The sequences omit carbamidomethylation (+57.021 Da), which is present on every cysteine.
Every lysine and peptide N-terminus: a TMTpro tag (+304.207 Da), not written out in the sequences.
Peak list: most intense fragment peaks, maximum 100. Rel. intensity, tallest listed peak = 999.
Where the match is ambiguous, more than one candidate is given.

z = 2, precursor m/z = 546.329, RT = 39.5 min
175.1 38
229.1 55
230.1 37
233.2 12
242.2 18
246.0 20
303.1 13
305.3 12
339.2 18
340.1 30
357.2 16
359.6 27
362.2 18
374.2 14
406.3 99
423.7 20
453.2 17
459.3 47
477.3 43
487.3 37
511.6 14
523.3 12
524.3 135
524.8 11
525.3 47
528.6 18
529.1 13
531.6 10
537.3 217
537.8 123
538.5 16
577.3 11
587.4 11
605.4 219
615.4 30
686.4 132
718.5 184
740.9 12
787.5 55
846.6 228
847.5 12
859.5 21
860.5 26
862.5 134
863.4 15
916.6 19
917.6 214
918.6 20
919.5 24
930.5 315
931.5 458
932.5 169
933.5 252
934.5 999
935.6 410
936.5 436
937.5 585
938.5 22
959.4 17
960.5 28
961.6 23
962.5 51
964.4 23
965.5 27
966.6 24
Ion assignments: 175.1: y1 | 487.3: y4 | 615.4: y5 | 686.4: y6 | 406.3: b1 | 477.3: b2 | 605.4: b3 | 718.5: b4 | 846.6: b5 | 917.6: b6 | 229.1: y2-NH3 | 459.3: b2-H2O | 537.3: parent-H2O++ | 847.5: b5 M+1 | 918.6: b6 M+1
Candidate: TAQLQAR, confident
Share of listed intensity explained: 25%
Bonds covered: 6 of 6
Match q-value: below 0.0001

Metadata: Sample species: Streptomyces formicae. Sample conditions: material: whole-cell biomass; medium: SFM agar; time: 5 days growth. Proteolytic enzyme: trypsin. Setup: Orbitrap Eclipse, CID. The fragment scans are low resolution (about ±0.5 m/z).